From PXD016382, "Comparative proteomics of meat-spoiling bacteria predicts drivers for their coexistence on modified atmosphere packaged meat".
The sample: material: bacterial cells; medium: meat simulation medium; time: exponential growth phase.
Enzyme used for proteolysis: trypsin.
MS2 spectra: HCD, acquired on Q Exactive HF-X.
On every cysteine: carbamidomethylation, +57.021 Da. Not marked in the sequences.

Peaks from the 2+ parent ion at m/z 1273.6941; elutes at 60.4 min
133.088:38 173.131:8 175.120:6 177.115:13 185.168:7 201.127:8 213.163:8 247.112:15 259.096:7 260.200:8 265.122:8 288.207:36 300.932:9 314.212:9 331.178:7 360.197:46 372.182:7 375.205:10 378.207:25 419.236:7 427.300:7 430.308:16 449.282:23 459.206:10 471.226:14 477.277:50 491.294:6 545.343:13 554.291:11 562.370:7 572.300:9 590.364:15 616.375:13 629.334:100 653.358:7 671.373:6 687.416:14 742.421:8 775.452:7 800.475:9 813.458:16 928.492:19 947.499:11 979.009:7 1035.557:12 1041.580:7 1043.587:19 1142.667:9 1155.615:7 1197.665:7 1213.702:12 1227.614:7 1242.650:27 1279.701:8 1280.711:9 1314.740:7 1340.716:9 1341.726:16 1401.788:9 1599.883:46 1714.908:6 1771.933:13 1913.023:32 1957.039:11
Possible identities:
  YTLVIGQGDPTSTAVDQLAAN[+0.9840]GIIK	0.99
PTMs: deamidation on N21 | Mass error: +18.1 ppm | Backbone bonds with an ion: 16 of 24 | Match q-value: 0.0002
Matched peaks: b2-H2O at 247.112, y2 at 260.200, b2 at 265.122, int TLV at 314.212, b3-H2O at 360.197, b3 at 378.207, int TLVI at 427.300, y4 at 430.308, a4 at 449.282, b4 at 477.277, a5 at 562.370, b5 at 590.364, y6 at 616.375, y7 at 687.416, b7 at 775.452, b9 at 947.499, y20++ at 979.009, y21++ at 1035.557, y10 at 1043.587, y11 at 1142.667, y12 at 1213.702, y13 at 1314.740, y14 at 1401.788, y16 at 1599.883, y17 at 1714.908, y18 at 1771.933